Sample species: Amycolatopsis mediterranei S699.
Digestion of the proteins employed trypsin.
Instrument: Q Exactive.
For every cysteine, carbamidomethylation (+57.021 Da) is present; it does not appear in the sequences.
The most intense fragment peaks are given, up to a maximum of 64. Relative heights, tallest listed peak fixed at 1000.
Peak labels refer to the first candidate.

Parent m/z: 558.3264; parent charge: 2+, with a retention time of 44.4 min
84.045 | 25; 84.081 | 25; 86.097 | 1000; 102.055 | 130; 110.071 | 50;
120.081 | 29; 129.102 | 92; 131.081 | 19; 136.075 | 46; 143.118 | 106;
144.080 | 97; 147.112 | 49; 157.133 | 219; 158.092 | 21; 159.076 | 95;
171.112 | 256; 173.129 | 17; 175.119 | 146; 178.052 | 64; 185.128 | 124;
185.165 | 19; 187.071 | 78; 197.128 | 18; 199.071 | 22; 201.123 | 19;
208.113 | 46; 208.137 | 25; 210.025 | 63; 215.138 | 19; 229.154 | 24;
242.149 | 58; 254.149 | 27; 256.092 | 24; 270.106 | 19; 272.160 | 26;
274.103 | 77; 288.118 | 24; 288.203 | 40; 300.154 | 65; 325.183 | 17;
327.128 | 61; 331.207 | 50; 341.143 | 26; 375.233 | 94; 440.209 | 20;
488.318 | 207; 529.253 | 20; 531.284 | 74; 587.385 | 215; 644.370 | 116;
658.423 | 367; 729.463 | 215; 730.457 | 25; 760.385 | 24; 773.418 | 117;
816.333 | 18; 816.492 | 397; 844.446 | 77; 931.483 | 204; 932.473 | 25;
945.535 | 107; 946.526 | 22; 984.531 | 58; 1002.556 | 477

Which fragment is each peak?
| m/z | ion |
|---|---|
| 175.12 | y1 |
| 375.23 | y3 |
| 488.32 | y4 |
| 587.39 | y5 |
| 658.42 | y6 |
| 729.46 | y7 |
| 816.49 | y8 |
| 945.54 | y9 |
| 1002.56 | y10 |
| 171.11 | b2 |
| 300.15 | b3 |
| 158.09 | y1-17 |
| 440.21 | b5-18 |
| 143.12 | a2 |
| 272.16 | a3 |
| 131.08 | int. SA-28 |
| 159.08 | int. SA |
| 173.13 | int. TV-28 |
| 187.07 | int. GE |
| 197.13 | int. LT-18 |
| 201.12 | int. TV |
| 215.14 | int. LT |
| 242.15 | int. AAV |
| 256.09 | int. GES-18 |
| 270.11 | int. ESA-18 |
| 274.10 | int. GES |
| 288.12 | int. ESA |
| 84.05 | E-18 immonium |
| 86.10 | L/I immonium |
| 102.06 | E immonium |

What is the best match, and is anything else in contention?
IGESAAVLTVR
Estimated probability: 99%
Alternatives: none

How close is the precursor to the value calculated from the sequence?
m/z (calc) = 558.3246; error = +3.2 ppm.